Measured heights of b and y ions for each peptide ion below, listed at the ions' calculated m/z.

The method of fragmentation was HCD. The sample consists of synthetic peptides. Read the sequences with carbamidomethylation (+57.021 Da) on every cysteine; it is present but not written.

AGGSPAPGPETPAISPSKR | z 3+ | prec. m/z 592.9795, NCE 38
129.066: 0.12 "b_2"
175.119: 0.12 "y_1"
186.087: 0.12 "b_3"
244.153: 0.05 "y_4²⁺"
273.119: 0.09 "b_4"
287.669: 0.04 "y_5²⁺"
303.214: 0.01 "y_2"
344.211: 0.02 "y_6²⁺"
370.172: 0.04 "b_5"
390.246: 0.03 "y_3"
428.256: 0.13 "y_8²⁺"
441.209: 0.05 "b_6"
478.780: 0.07 "y_9²⁺"
487.299: 0.24 "y_4"
574.331: 0.41 "y_5"
591.828: 0.12 "y_11²⁺"
595.283: 0.02 "b_8"
620.338: 0.10 "y_12²⁺"
668.865: 0.36 "y_13²⁺"
687.415: 0.20 "y_6"
704.383: 0.04 "y_14²⁺"
758.452: 0.17 "y_7"
855.505: 1.00 "y_8"
922.427: 0.01 "b_11"
956.552: 0.16 "y_9"
1085.595: 0.04 "y_10"
1090.516: 0.01 "b_13"
1182.648: 0.05 "y_11"
1239.669: 0.10 "y_12"
1336.722: 0.04 "y_13"

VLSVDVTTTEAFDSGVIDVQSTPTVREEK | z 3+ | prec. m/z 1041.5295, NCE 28
147.113: 0.35 "y_1"
213.160: 0.78 "b_2"
300.192: 0.56 "b_3"
514.287: 0.39 "b_5"
561.299: 0.24 "y_4"
751.396: 0.16 "y_13²⁺"
858.468: 1.00 "y_7"
872.957: 0.38 "y_16²⁺"
930.471: 0.28 "y_17²⁺"
959.516: 0.37 "y_8"
1004.005: 0.34 "y_18²⁺"
1039.524: 0.50 "y_19²⁺"
1046.548: 0.45 "y_9"
1104.045: 0.25 "y_20²⁺"
1154.569: 0.44 "y_21²⁺"
1174.606: 0.46 "y_10"
1205.093: 0.50 "y_22²⁺"
1255.616: 0.73 "y_23²⁺"
1273.675: 0.61 "y_11"
1305.151: 0.16 "y_24²⁺"
1362.664: 0.49 "y_25²⁺"
1388.702: 0.36 "y_12"
1455.714: 0.40 "y_27²⁺"
1501.786: 0.50 "y_13"
1744.908: 0.23 "y_16"

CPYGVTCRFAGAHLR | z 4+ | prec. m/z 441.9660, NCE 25
175.119: 0.06 "y_1"
213.135: 0.13 "y_3²⁺"
248.653: 0.02 "y_4²⁺"
258.091: 0.03 "b_2"
288.203: 0.13 "y_2"
396.873: 0.37 "y_10³⁺"
421.154: 0.09 "b_3"
425.262: 0.10 "y_3"
429.896: 0.14 "y_11³⁺"
448.903: 0.60 "y_12³⁺"
478.175: 0.03 "b_4"
503.258: 0.64 "y_13³⁺"
535.609: 0.76 "y_14³⁺"
544.283: 0.20 "y_9²⁺"
553.320: 0.10 "y_5"
594.806: 1.00 "y_10²⁺"
635.279: 0.07 "b_11²⁺"
644.341: 0.16 "y_11²⁺"
670.797: 0.07 "b_12²⁺"
672.851: 0.83 "y_12²⁺"
754.383: 0.25 "y_13²⁺"

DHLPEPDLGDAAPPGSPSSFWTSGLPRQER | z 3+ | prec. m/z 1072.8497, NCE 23
175.119: 0.01 "y_1"
253.093: 0.43 "b_2"
366.177: 0.65 "b_3"
592.273: 0.07 "b_5"
615.323: 0.01 "y_10²⁺"
804.352: 0.02 "b_7"
824.416: 0.02 "y_14²⁺"
867.932: 0.01 "y_15²⁺"
896.442: 0.01 "y_16²⁺"
944.969: 0.02 "y_17²⁺"
993.495: 0.19 "y_18²⁺"
1029.014: 0.03 "y_19²⁺"
1064.532: 0.20 "y_20²⁺"
1089.485: 0.03 "b_10"
1122.046: 0.01 "y_21²⁺"
1150.556: 0.04 "y_22²⁺"
1160.522: 0.02 "b_11"
1207.098: 0.13 "y_23²⁺"
1231.559: 0.04 "b_12"
1264.612: 0.02 "y_24²⁺"
1313.138: 0.21 "y_25²⁺"
1377.660: 0.02 "y_26²⁺"
1426.186: 1.00 "y_27²⁺"
1482.728: 0.09 "y_28²⁺"

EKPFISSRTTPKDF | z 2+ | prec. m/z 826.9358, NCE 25
258.145: 0.03 "b_2"
506.261: 0.15 "y_4"
615.350: 0.04 "b_5"
686.883: 0.11 "b_12²⁺"
698.367: 1.00 "y_12²⁺"
744.396: 0.25 "b_13²⁺"
762.414: 0.06 "y_13²⁺"
951.489: 0.02 "y_8"
1038.521: 0.13 "y_9"
1147.611: 0.09 "b_10"
1151.605: 0.06 "y_10"
1298.674: 0.03 "y_11"
1395.727: 0.24 "y_12"

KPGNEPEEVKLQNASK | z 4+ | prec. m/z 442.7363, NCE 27
147.113: 0.13 "y_1"
226.155: 0.11 "b_2"
234.145: 0.11 "y_2"
263.635: 0.08 "b_5²⁺"
283.176: 0.02 "b_3"
305.182: 0.06 "y_3"
312.161: 0.05 "b_6²⁺"
330.687: 0.02 "y_6²⁺"
376.682: 0.05 "b_7²⁺"
394.735: 0.24 "y_7²⁺"
397.219: 0.21 "b_4"
414.894: 1.00 "y_11³⁺"
419.225: 0.12 "y_4"
444.269: 0.43 "y_8²⁺"
508.790: 0.44 "y_9²⁺"
526.262: 0.87 "b_5"
541.278: 0.07 "b_15³⁺"
547.281: 0.14 "y_15³⁺"
547.283: 0.14 "y_5"
573.312: 0.52 "y_10²⁺"
621.838: 0.60 "y_11²⁺"
623.315: 0.07 "b_6"
660.367: 0.22 "y_6"
752.357: 0.05 "b_7"
788.462: 0.09 "y_7"

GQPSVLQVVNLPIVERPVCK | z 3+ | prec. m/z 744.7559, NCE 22
147.113: 0.01 "y_1"
186.087: 0.31 "b_2"
330.187: 0.01 "y_5²⁺"
370.172: 0.01 "b_4"
469.241: 0.04 "b_5"
549.310: 0.02 "y_9²⁺"
582.325: 0.03 "b_6"
605.852: 0.01 "y_10²⁺"
662.874: 0.03 "y_11²⁺"
710.383: 0.01 "b_7"
712.408: 0.10 "y_12²⁺"
761.942: 0.08 "y_13²⁺"
809.452: 0.02 "b_8"
825.972: 0.16 "y_14²⁺"
882.514: 0.26 "y_15²⁺"
932.048: 0.05 "y_16²⁺"
975.564: 0.06 "y_17²⁺"
1024.090: 1.00 "y_18²⁺"
1097.614: 0.02 "y_9"

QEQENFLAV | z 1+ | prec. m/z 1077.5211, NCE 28
258.108: 0.81 "b_2"
386.167: 0.60 "b_3"
515.210: 0.74 "b_4"
629.253: 0.52 "b_5"
776.321: 1.00 "b_6"
889.405: 0.69 "b_7"
960.442: 0.46 "b_8"

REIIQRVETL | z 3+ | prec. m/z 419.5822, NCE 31
132.102: 0.47 "y_1"
233.150: 0.21 "y_2"
286.151: 0.17 "b_2"
398.743: 0.40 "b_6²⁺"
399.235: 0.51 "b_3"
448.277: 0.10 "b_7²⁺"
512.319: 0.22 "b_4"
512.799: 1.00 "b_8²⁺"
563.322: 0.17 "b_9²⁺"